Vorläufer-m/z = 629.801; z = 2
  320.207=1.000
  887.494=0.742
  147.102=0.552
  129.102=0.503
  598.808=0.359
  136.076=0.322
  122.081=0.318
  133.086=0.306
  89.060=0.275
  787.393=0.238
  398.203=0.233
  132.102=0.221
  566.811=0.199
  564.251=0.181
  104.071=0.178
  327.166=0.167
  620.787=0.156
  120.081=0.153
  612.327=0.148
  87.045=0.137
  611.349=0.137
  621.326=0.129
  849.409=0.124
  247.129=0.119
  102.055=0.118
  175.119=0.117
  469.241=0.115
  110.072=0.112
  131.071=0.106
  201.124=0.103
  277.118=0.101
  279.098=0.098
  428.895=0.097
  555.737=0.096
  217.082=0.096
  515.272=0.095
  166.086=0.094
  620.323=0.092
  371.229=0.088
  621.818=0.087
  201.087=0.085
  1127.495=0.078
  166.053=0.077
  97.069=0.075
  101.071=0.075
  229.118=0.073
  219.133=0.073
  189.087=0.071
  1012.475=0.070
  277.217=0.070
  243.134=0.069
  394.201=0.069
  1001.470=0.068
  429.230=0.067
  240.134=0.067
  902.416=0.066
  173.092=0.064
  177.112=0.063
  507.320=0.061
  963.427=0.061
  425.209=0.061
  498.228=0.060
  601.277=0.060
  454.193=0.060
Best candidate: KEKYNADYDL
ID confidence: 0.90
Not ruled out: none
Theoretical neutral mass: 1257.5877 Da
Backbone bonds with an ion: 3 of 9
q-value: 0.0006
Fragment annotation: 102.055 Imm-E, 132.102 y1, 136.076 Imm-Y, 229.118 y2-H2O, 240.134 b2-H2O, 247.129 y2, 425.209 b7(2+), 498.228 b8-NH3(2+), 555.737 b9-NH3(2+), 564.251 b9(2+), 620.787 prec-H2O(2+), 849.409 b7, 1012.475 b8, 1127.495 b9

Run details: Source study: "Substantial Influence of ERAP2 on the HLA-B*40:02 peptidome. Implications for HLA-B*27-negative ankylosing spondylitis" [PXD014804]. Taxonomy: Homo sapiens. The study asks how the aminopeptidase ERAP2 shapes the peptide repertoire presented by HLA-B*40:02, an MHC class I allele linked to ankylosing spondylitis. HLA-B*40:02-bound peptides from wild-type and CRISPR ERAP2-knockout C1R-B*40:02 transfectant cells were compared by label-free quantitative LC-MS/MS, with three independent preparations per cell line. The sample: strain: HMy2.C1R transfected with HLA-B*40:02; material: B lymphoblastoid cells; extract: HLA class I-bound peptides (W6/32 immunoaffinity, acid elution). Note that the peptides were measured with no protease digestion. Peptides were fragmented with HCD and the spectra were recorded on Q Exactive.